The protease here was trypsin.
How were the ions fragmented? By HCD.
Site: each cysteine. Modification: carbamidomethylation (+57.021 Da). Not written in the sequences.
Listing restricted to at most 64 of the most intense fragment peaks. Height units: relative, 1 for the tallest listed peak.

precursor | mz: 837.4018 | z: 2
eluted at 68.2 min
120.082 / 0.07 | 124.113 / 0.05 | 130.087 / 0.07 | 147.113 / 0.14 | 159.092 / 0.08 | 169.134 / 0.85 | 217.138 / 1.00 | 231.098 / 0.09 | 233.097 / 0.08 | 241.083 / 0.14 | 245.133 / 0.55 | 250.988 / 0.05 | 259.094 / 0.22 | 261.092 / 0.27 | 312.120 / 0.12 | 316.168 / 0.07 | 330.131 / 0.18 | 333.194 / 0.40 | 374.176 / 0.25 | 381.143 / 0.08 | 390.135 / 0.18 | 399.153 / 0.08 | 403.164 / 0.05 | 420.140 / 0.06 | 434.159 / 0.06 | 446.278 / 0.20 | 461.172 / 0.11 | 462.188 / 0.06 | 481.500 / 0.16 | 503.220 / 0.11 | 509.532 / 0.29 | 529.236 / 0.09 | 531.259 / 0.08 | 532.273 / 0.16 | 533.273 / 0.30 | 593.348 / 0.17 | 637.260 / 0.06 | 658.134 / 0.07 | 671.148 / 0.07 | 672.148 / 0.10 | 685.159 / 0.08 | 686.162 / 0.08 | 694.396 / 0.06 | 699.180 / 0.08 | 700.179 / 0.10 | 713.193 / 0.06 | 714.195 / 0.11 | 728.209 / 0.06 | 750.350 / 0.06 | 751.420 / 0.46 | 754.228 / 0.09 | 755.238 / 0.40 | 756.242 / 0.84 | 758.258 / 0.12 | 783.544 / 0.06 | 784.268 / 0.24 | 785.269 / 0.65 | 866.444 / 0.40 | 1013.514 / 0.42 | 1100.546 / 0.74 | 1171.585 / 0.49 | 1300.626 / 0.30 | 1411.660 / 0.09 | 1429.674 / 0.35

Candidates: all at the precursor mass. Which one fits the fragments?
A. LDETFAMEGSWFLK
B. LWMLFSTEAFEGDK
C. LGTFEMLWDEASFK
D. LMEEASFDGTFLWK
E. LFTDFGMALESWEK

Option: D; peptide: LMEEASFDGTFLWK. Looking at matched b and y ions, we get 3 for A, 1 for B, 1 for C, 15 for D and 1 for E.

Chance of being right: 99%
Fragment annotation:
120.082	imm. F
130.087	y1-NH3
147.113	y1
159.092	imm. W
217.138	a2
231.098	internal EE-CO
233.097	internal ME-CO
241.083	internal EE-H2O
245.133	b2
259.094	internal EE
261.092	internal ME
312.120	internal EEA-H2O
316.168	y2-NH3
330.131	internal EEA
333.194	y2
374.176	b3
390.135	internal MEE
446.278	y3
461.172	internal MEEA
503.220	b4
593.348	y4
694.396	y5
751.420	y6
866.444	y7
1013.514	y8
1100.546	y9
1171.585	y10
1300.626	y11
1411.660	y12-H2O
1429.674	y12